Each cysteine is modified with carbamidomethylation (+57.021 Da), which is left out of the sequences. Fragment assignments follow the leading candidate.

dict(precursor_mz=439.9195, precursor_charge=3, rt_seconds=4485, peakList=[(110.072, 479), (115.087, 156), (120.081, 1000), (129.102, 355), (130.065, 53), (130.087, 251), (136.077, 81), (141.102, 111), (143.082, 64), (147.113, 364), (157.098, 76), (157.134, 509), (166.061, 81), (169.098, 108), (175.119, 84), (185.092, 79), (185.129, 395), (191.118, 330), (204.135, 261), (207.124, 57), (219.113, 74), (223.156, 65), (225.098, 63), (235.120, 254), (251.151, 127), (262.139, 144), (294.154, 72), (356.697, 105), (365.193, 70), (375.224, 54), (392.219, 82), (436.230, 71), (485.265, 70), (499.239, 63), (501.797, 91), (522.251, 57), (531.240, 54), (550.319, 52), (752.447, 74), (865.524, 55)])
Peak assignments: 147.11 = y1 +K; 204.14 = y2 +G; 752.45 = y7; 865.52 = y8 +L; 501.80 = y9 2+ +H; 550.32 = y10 2+ +P; 219.11 = b2 +FA; 129.10 = y1-H2O; 130.09 = y1-NH3; 191.12 = a2; 141.10 = internal-AP-CO; 157.13 = internal-AI-CO; 169.10 = internal-AP; 185.13 = internal-AI; 207.12 = internal-PH-CO; 223.16 = internal-HL-CO; 235.12 = internal-PH; 251.15 = internal-HL; 365.19 = internal-HIN; 436.23 = internal-HINA; 485.27 = internal-PHLH; 110.07 = imm. H; 120.08 = imm. F
Ranking:
- FAPHLHINAIGK	0.99
PTMs: none
Backbone bonds with an ion: 6 of 11
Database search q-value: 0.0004
From protein: Pyr_redox_2 domain-containing protein (wah-1, Q9U229)
Species: Caenorhabditis elegans
Neutral mass: 1316.737 Da
Residues whose order the peaks leave open: F1-A2, H6-I10

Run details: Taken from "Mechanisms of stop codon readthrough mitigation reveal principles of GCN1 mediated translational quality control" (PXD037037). Organisms in this study: Caenorhabditis elegans and Homo sapiens. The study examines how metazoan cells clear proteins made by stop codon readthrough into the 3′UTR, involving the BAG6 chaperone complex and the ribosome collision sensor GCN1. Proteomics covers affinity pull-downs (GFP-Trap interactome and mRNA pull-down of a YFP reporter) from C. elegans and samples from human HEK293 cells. Protease for the digest: trypsin. Instrument = Q Exactive HF; fragmentation = HCD.